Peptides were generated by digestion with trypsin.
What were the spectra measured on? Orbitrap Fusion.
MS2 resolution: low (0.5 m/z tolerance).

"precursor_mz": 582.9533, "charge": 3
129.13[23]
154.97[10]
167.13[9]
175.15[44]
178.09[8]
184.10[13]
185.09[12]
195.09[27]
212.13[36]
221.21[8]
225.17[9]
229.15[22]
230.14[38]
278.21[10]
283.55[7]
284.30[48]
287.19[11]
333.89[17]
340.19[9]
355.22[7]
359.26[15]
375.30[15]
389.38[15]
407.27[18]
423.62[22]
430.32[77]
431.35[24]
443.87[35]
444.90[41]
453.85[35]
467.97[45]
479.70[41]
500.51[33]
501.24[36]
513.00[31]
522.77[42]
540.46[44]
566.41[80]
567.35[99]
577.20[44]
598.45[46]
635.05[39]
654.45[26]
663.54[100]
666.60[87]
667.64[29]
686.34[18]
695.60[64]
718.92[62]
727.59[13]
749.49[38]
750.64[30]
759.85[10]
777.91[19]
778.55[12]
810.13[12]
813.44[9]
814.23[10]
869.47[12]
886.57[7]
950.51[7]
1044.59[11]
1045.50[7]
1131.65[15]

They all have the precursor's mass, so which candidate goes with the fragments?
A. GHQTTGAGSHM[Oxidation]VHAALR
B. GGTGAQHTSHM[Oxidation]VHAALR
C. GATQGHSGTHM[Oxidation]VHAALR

Best fit: C
In terms of matched b and y ions, the counts are 14 for A, 12 for B and 17 for C.

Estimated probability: 99%
Matched peaks: 129.13 (b2) | 175.15 (y1) | 212.13 (b3-H2O) | 230.14 (b3) | 284.30 (y5²⁺) | 333.89 (y6²⁺) | 359.26 (y3) | 407.27 (y7²⁺) | 430.32 (y4) | 431.35 (y4+i) | 444.90 (y12³⁺) | 467.97 (b10²⁺) | 540.46 (y15³⁺) | 567.35 (y5) | 577.20 (parent-H2O³⁺) | 598.45 (y11²⁺) | 666.60 (y6 or y12²⁺) | 695.60 (y13²⁺) | 759.85 (y14²⁺) | 777.91 (b16-H2O²⁺) | 810.13 (y15²⁺) | 813.44 (y7) | 950.51 (y8)